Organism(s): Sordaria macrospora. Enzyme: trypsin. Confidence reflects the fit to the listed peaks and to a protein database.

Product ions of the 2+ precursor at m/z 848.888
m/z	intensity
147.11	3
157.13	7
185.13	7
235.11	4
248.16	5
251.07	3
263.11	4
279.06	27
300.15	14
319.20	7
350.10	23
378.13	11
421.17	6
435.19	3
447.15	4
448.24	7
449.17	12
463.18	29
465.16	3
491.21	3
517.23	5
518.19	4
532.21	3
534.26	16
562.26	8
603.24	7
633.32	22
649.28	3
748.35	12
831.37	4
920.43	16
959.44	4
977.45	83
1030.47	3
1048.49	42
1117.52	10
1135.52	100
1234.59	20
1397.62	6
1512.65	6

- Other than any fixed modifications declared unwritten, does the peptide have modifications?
  Yes, the peptide is modified: dioxidation on M4.

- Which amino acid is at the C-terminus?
  Lysine [K].

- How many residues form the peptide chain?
  17 residues.

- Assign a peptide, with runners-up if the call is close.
  LADM[Dioxidation]VSAGATDGQEATK
Match confidence: fairly high, 90%

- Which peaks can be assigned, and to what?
  147.11: y1
157.13: a2
185.13: b2
235.11: int M[Dioxidation]V-CO
248.16: y2
251.07: int DM[Dioxidation]-CO
263.11: int M[Dioxidation]V
279.06: int DM[Dioxidation]
300.15: b3
319.20: y3
350.10: int ADM[Dioxidation]
378.13: int DM[Dioxidation]V
421.17: int M[Dioxidation]VSA
435.19: a4
448.24: y4
449.17: int ADM[Dioxidation]V
463.18: b4
465.16: int DM[Dioxidation]VS
534.26: a5
562.26: b5
633.32: y6
649.28: b6
748.35: y7
920.43: y9
959.44: y10-H2O
977.45: y10
1030.47: y11-H2O
1048.49: y11
1117.52: y12-H2O
1135.52: y12
1234.59: y13
1397.62: y14
1512.65: y15

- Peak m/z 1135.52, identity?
  The peak at m/z 1135.52 comes from y12, that is, the last 12 residues (SAGATDGQEATK), charge 1+.